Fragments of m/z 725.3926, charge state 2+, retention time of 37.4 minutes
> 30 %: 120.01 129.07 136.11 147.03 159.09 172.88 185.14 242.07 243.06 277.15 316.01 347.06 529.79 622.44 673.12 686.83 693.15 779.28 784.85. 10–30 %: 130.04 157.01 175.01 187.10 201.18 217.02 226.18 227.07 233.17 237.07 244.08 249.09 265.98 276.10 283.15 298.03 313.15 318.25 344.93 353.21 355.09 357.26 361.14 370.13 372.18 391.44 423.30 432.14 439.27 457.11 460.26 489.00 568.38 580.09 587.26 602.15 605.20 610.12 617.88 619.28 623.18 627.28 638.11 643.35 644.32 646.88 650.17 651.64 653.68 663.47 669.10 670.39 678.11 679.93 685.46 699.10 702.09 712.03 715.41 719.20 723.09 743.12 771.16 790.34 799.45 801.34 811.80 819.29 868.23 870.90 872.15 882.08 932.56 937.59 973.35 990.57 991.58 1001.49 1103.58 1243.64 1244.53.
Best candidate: C[Carbamidomethyl]DAIQFLLQTLK
Match confidence: probable, 90%
Close rivals: none found
Elemental formula: C65H108N16O19S | Calculated monoisotopic mass: 1448.7697 Da | Cleavages seen: 7 of 11
Peak identities: 120.01 [F immonium], 129.07 [y1-H2O], 147.03 [y1], 242.07 [y2-H2O], 276.10 [b2], 347.06 [b3], 361.14 [y3], 460.26 [b4], 602.15 [y5], 715.41 [y6], 990.57 [y8], 1103.58 [y9]

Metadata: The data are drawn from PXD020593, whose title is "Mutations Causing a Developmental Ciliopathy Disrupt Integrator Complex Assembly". The study's record names Drosophila melanogaster and Homo sapiens. Sample details: strain: S2. Peptides were generated by digestion with trypsin. The instrument was Orbitrap Fusion. Low-resolution MS/MS; allow 0.5 m/z on fragment masses.